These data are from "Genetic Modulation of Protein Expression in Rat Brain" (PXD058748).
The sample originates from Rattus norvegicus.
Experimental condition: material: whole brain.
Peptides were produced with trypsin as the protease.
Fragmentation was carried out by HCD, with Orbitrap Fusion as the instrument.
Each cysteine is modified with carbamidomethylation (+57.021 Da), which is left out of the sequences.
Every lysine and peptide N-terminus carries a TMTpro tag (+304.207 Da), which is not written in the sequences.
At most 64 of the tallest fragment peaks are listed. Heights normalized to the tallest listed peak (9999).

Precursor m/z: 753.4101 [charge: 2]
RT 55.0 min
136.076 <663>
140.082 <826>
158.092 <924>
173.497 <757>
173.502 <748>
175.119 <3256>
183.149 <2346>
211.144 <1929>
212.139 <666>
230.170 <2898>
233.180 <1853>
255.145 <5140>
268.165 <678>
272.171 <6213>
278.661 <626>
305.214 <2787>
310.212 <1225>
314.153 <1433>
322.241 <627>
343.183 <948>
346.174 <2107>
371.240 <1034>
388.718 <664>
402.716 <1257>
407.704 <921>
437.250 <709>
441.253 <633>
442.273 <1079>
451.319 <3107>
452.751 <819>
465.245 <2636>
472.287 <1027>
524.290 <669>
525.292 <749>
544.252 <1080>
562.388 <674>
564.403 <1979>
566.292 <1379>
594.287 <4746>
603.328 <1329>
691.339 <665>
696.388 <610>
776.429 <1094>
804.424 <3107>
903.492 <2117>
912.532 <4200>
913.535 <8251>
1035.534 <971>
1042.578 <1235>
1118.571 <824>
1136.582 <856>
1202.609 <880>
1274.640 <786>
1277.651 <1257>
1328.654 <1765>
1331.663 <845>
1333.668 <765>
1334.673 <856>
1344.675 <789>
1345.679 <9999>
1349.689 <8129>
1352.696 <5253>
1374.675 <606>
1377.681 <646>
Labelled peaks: 175.119 -> y1 +R; 272.171 -> y2 +P; 371.240 -> y3 +V; 472.287 -> y4 +T; 603.328 -> y5 +M; 912.532 -> y8 +PIV; 465.245 -> b1 +C; 594.287 -> b2 +E; 691.339 -> b3 +P; 804.424 -> b4 +I; 903.492 -> b5 +V; 158.092 -> y1-17; 255.145 -> y2-17; 437.250 -> a1; 566.292 -> a2; 776.429 -> a4; 310.212 -> internal PIV; 441.253 -> internal PIVM; 305.214 -> intact tag
Proposed peptide: CEPIVMTVPR
Chance of being right: 0.99
PTMs: only the fixed ones | Elemental formula: C59[13C]7H113N15[15N]2O18S2 | Precursor error: -0.7 ppm | Share of listed intensity explained: 36% | Cleavages seen: 9 of 9 | Observed mass: 1504.806 Da